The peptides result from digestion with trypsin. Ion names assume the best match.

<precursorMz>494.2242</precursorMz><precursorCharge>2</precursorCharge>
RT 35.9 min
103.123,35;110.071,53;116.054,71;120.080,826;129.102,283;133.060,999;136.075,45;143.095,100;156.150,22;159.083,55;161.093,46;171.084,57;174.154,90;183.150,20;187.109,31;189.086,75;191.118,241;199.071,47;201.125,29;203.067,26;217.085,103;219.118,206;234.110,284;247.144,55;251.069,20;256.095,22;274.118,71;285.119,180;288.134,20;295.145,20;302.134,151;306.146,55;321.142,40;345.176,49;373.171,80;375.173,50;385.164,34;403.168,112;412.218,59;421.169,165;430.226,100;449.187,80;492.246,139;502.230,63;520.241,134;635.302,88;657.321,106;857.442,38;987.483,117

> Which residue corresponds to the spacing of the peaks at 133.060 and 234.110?
Difference 101.050, in line with threonine (T) (residue mass 101.048).

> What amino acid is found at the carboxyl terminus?
Asparagine, written N.

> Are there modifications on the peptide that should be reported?
No, there is none to report.

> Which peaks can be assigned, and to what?
120.080  imm(F)
133.060  y1
161.093  int(ST-28)
189.086  int(ST)
191.118  a2
203.067  int(SD)
217.085  y2-17
234.110  y2
247.144  int(VF)
288.134  b3-18
302.134  int(SDV)
306.146  b3
321.142  y3
373.171  int(ASDV)
403.168  b4-18
421.169  b4
492.246  a5
502.230  b5-18
520.241  b5

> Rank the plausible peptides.
FASDVFSTN
Est. probability: 99%

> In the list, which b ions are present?
b3, b4 and b5.

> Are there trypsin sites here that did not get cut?
No.

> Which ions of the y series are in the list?
y1, y2 and y3.